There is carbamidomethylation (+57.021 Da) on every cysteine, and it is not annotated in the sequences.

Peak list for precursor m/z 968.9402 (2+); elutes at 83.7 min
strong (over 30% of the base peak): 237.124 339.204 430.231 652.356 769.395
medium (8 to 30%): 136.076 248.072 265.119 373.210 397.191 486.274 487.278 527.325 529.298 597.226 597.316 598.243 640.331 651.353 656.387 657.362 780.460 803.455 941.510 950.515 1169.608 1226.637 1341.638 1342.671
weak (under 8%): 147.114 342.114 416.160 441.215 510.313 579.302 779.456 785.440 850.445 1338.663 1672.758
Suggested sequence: TYSDEDGPMGNIQVGPEK (0.99)
Monoisotopic mass: 1935.8520 Da | Precursor mass error: +7.1 ppm | Share of listed intensity explained: 38% | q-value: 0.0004 | Protein: Tr-type G domain-containing protein (NEMVEDRAFT_v1g162182, A7RSB9) | Residues: 181-198 | Protein's organism: Nematostella vectensis | Observed mass: 1935.866 Da
Annotated peaks: 136.076 (imm Y), 147.114 (y1), 237.124 (a2), 265.119 (b2), 373.210 (y3), 430.231 (y4), 529.298 (y5), 640.331 (y6-NH3), 657.362 (y6), 941.510 (y9), 1169.608 (y11), 1226.637 (y12), 1341.638 (y13), 1672.758 (y16)

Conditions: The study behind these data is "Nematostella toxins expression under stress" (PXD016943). The origin of the sample is Nematostella vectensis. Sample conditions: material: whole polyps (3 females pooled); strain: North Carolina population; treatment: control (20 °C, normal conditions). Protease used: trypsin. The peptide ions were fragmented by HCD; the mass spectrometer was Q Exactive.